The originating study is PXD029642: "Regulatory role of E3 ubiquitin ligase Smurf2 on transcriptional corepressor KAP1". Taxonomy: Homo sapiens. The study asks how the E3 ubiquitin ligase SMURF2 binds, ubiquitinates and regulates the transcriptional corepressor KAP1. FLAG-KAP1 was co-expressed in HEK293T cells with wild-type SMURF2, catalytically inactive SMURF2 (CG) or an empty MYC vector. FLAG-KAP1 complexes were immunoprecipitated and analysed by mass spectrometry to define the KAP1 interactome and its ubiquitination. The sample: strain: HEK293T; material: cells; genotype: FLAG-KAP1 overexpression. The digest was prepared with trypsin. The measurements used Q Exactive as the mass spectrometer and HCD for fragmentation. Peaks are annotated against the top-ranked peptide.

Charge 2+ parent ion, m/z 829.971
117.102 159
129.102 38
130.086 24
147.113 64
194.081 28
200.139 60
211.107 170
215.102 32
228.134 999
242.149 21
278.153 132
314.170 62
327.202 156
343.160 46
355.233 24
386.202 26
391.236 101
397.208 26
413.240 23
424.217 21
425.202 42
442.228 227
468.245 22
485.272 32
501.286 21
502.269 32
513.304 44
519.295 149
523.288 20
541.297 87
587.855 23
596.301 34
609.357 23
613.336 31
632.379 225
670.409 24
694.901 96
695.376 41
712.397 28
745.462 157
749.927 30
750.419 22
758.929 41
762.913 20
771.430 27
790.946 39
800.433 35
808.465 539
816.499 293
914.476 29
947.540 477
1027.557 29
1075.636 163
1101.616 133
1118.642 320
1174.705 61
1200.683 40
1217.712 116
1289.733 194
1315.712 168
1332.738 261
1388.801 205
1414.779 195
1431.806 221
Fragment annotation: y1 +K = 147.113; y2 +M = 278.153; y3 +I = 391.236; y4 +Q = 519.295; y5 +L = 632.379; y6 +I = 745.462; y7 +A = 816.499; y8 +M = 947.540; y9 +K(carb) = 1118.642; y10 +V = 1217.712; y10^2 = 609.357; y11 +D = 1332.738; y12 +V = 1431.806; b2 +VQ = 228.134; b3 +V = 327.202; b4 +D = 442.228; b5 +V = 541.297; b6 +K(carb) = 712.397; b8 +MA = 914.476; b9 +I = 1027.557; y1-H2O = 129.102; y1-NH3 = 130.086; y4-H2O = 501.286; y4-NH3 = 502.269; y9-NH3 = 1101.616; y10-NH3 = 1200.683; y11-NH3 = 1315.712; y12-NH3 = 1414.779; y13-H2O^2 = 771.430; b2-NH3 = 211.107; b4-H2O = 424.217; b4-NH3 = 425.202; b5-H2O = 523.288; b6-NH3 = 695.376; a2 = 200.139; a5 = 513.304; int VD = 215.102; int LQ = 242.149; int VDV = 314.170; int QVD = 343.160; int ILQ = 355.233; int DVK(carb) = 386.202; int VDVK(carb) = 485.272
Sequence: VQVDVK(carb)MAILQIMK
Chance of being right: 90%
PTMs: carbamylation on K6
Formula: C73H131N19O20S2
Calculated mass: 1657.9259 Da
Intensity explained: 75%
Backbone bonds with an ion: 12 of 13
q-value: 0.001
Precursor neutral mass: 1657.927 Da
Order not shown by the fragments: V1-Q2